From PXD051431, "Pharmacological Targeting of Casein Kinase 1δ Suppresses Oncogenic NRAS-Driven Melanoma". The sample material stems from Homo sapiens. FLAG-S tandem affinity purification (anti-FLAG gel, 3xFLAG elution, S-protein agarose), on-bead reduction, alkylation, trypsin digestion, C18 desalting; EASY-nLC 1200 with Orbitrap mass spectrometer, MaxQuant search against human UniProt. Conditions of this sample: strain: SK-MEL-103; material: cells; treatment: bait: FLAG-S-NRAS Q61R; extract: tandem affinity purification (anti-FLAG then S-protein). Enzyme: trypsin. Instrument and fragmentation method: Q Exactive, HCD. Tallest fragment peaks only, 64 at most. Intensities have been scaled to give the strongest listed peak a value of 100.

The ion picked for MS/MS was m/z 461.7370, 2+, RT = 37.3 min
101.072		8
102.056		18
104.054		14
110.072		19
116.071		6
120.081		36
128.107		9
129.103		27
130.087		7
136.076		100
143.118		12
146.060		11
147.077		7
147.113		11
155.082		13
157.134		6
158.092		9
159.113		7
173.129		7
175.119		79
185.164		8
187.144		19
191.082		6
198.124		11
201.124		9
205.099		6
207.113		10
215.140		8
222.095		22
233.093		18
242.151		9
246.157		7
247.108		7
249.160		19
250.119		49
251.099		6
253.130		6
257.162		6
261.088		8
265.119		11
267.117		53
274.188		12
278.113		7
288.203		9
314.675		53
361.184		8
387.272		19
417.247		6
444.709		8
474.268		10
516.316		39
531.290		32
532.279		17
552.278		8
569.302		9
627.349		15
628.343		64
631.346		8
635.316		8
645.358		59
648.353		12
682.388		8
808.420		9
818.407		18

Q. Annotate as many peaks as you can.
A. 175.119 -> y1 +R, 274.188 -> y2 +V, 387.272 -> y3 +L, 516.316 -> y4 +E, 645.358 -> y5 +E, 808.420 -> y6 +Y, 278.113 -> b2 +NY, 158.092 -> y1-NH3, 257.162 -> y2-NH3, 627.349 -> y5-H2O, 261.088 -> b2-NH3, 250.119 -> a2, 102.056 -> imm. E, 136.076 -> imm. Y

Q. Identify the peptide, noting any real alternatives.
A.
- NYEELVR, probability 99%

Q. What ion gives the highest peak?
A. The ion at m/z 136.076 is imm. Y, corresponding to the immonium ion of tyrosine.